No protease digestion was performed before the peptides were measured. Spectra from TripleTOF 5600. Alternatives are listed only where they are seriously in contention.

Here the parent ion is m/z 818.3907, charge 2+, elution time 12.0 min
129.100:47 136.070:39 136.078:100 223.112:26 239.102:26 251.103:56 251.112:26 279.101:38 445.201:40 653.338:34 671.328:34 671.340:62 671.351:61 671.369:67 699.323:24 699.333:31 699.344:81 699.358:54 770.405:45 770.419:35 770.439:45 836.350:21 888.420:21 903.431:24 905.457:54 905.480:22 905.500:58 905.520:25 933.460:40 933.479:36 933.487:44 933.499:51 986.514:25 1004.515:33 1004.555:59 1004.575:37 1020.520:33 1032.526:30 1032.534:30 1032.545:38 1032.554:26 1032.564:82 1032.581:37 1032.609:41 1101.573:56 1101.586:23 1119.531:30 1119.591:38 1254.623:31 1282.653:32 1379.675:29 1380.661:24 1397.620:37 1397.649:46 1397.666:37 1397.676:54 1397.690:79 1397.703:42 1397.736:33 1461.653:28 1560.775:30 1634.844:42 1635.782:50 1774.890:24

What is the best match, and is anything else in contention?
1. RPKSSDVYVSYDYG (0.99)

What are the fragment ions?
136.078 is imm Y; 239.102 is y2; 653.338 is b6-H2O; 671.351 is b6; 699.333 is b12²⁺; 770.419 is b7; 905.480 is a8; 933.479 is b8; 1004.555 is a9; 1032.545 is b9; 1101.573 is b10-H2O; 1119.591 is b10; 1282.653 is b11; 1379.675 is b12-H2O; 1380.661 is b12-NH3; 1397.666 is b12; 1461.653 is y13-H2O

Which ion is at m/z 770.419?
The ion observed at m/z 770.419 is b7. It represents the first 7 residues (RPKSSDV), charge 1+.

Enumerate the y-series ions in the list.
y2.